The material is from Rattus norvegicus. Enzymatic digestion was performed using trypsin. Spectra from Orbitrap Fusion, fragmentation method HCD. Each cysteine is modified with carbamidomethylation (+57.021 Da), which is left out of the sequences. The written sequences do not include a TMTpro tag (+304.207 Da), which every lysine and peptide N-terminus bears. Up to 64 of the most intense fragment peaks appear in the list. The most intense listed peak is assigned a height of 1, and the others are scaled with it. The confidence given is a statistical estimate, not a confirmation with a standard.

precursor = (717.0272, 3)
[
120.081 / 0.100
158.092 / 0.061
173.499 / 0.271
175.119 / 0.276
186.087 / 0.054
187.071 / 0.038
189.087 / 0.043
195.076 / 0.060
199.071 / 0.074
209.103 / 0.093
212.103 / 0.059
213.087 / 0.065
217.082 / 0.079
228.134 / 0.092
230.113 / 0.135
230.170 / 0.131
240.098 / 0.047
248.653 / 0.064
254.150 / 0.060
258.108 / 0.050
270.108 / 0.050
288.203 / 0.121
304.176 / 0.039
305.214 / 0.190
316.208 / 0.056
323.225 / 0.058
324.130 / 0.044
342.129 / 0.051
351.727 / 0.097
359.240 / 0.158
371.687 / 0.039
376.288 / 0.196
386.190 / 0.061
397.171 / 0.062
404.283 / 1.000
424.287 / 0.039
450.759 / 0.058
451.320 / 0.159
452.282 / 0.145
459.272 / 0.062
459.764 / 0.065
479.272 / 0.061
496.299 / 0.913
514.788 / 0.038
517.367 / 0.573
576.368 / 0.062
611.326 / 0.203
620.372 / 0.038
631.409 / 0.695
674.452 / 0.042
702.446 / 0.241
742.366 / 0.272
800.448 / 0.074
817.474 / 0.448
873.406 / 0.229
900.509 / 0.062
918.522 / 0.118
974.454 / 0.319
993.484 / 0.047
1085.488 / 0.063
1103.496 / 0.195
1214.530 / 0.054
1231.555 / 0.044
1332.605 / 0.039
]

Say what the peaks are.
175.119: y1; 288.203: y2; 359.240: y3; 496.299: y4; 248.653: y4^2+; 611.326: y5; 742.366: y6; 371.687: y6^2+; 873.406: y7; 974.454: y8; 1103.496: y9; 1231.555: y10; 1332.605: y11; 404.283: b1; 517.367: b2; 631.409: b3; 702.446: b4; 817.474: b5; 918.522: b6; 158.092: y1-17; 479.272: y4-17; 1085.488: y9-18; 1214.530: y10-17; 800.448: b5-17; 900.509: b6-18; 376.288: a1; 674.452: a4; 186.087: internal NA; 187.071: internal AD; 189.087: internal DT-28; 199.071: internal DT-18; 209.103: internal HA; 212.103: internal TQ-18; 217.082: internal DT; 228.134: internal LN; 230.113: internal TQ; 240.098: internal QE-18; 258.108: internal QE; 324.130: internal DHA; 305.214: whole tag

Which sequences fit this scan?
VLNADTQETMMDHALR, 99%

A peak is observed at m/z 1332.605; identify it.
Ion y11 is the peak at m/z 1332.605: the last 11 residues (TQETMMDHALR), charge 1+.

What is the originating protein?
Amyloid-beta A4 precursor protein-binding family A member 2 (Apba2, O35431), residues 441 to 456.